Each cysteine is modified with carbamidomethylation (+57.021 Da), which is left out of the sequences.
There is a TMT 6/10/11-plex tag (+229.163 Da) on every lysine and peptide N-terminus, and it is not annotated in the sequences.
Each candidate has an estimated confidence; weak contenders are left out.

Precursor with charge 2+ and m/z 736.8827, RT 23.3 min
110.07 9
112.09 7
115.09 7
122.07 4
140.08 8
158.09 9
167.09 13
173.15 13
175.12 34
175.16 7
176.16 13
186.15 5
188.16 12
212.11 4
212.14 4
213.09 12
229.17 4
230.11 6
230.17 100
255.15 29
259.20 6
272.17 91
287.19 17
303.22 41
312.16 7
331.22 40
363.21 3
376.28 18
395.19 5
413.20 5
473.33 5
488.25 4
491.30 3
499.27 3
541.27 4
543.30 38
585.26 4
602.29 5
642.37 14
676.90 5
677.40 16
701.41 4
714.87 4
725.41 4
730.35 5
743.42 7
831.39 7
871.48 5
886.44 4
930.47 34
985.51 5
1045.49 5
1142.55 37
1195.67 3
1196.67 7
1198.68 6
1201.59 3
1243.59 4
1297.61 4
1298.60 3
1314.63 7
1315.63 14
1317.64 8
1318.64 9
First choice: TPDVTQNSEPR
ID confidence: near certain, 99%
Alternatives: none
PTMs: only the fixed ones
Molecular formula: C58[13C]4H102N17[15N]O23
Theoretical neutral mass: 1471.7470 Da
Explained intensity: 68%
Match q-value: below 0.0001
From protein: Homer protein homolog 1 (Homer1, Q9Z2Y3)
Neutral mass: 1471.751 Da
Order taken from the database: S8-E9
What each peak is: 112.09 [Imm-R-NH3], 158.09 [y1-NH3], 175.12 [y1], 213.09 [internal PD], 230.11 [internal TQ], 230.17 [cleaved tag], 255.15 [y2-NH3], 272.17 [y2], 303.22 [a1], 312.16 [internal PDV], 331.22 [b1], 413.20 [internal PDVT], 488.25 [y4], 541.27 [internal PDVTQ], 543.30 [b3], 585.26 [y5-NH3], 602.29 [y5], 642.37 [b4], 725.41 [b5-H2O], 730.35 [y6], 743.42 [b5], 831.39 [y7], 871.48 [b6], 930.47 [y8], 985.51 [b7], 1045.49 [y9], 1142.55 [y10], 1201.59 [b9]

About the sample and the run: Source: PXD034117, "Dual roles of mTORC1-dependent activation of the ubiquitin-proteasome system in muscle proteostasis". Derived from Mus musculus. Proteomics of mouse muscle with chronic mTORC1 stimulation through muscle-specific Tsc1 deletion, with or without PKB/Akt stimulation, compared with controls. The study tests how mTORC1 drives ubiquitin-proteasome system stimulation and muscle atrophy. Digestion was done with trypsin. Data were collected on Q Exactive HF.